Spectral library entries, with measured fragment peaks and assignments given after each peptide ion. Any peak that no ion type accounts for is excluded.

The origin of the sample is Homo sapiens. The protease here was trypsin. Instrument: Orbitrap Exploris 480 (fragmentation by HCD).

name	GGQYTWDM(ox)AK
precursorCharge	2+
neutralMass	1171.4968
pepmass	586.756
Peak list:
#1 (129.102, 3355) y_1-H2O
#2 (130.086, 1698) y_1-NH3
#3 (136.076, 4261) Y immonium
#4 (147.113, 3395) y_1
#5 (215.114, 2221) a_3
#6 (218.150, 1116) y_2
#7 (243.109, 8329) b_3
#8 (365.186, 2271) y_3
#9 (384.173, 1407) y_6^2
#10 (480.213, 4056) y_4
#11 (490.196, 1352) b_5-NH3
#12 (520.728, 1703) y_8-H2O^2
#13 (577.751, 1214) p-H2O^2
#14 (602.297, 1368) y_5-CH4SO
#15 (666.292, 6507) y_5
#16 (703.342, 4797) y_6-CH4SO
#17 (767.339, 9999) y_6
#18 (866.403, 4726) y_7-CH4SO
#19 (912.393, 1719) y_7-H2O
#20 (930.401, 6583) y_7
#21 (1041.435, 1120) y_8-NH3
Estimated probability: 99%